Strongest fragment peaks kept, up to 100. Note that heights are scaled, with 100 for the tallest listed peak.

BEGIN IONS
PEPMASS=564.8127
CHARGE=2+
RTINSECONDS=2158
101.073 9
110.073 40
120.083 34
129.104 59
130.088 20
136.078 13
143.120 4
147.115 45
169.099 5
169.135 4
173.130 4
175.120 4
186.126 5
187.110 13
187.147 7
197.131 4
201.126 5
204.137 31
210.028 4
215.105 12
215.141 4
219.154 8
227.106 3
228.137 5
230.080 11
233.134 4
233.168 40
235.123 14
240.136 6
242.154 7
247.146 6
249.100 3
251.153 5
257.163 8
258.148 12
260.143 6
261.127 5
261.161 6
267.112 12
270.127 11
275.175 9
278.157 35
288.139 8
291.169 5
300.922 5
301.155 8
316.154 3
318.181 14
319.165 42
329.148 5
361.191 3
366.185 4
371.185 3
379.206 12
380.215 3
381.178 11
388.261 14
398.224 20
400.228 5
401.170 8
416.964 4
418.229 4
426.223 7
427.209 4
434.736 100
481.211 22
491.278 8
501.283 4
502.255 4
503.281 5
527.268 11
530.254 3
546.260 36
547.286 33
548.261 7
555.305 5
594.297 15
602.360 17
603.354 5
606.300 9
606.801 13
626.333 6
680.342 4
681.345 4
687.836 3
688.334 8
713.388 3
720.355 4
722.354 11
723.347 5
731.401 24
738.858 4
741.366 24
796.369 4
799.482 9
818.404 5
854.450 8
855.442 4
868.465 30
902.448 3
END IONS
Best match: FIHEVDIQK [very high]
PTMs: none; Molecular formula: C52H81N13O15; Theoretical neutral mass: 1127.5975 Da; Precursor error: +11.8 ppm; Cleavages seen: 8 of 8; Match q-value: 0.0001; Protein: DEAD/DEAH box helicase family protein (KII88_09180, A0AB35G1V1); Location: 404-412; Taxon: Leuconostoc gelidum; Neutral mass: 1127.611 Da
Fragment ions: 147.115 y1 | 275.175 y2 | 388.261 y3 | 602.360 y5 | 731.401 y6 | 868.465 y7 | 434.736 y7^2 | 491.278 y8^2 | 261.161 b2 | 398.224 b3 | 527.268 b4 | 626.333 b5 | 741.366 b6 | 371.185 b6^2 | 854.450 b7 | 129.104 y1-H2O | 130.088 y1-NH3 | 257.163 y2-H2O | 258.148 y2-NH3 | 713.388 y6-H2O | 426.223 y7-NH3^2 | 380.215 b3-H2O | 233.168 a2 | 187.110 int. VD-CO | 215.105 int. VD | 242.154 int. IQ | 249.100 int. HE-H2O | 251.153 int. IH | 267.112 int. HE | 366.185 int. HEV | 481.211 int. HEVD | 101.073 imm. Q | 110.073 imm. H | 120.083 imm. F

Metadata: Recorded for this sample: material: bacterial cells; medium: meat simulation medium; time: exponential growth phase. Cleavage enzyme: trypsin. Spectra from Q Exactive HF-X, fragmentation method HCD.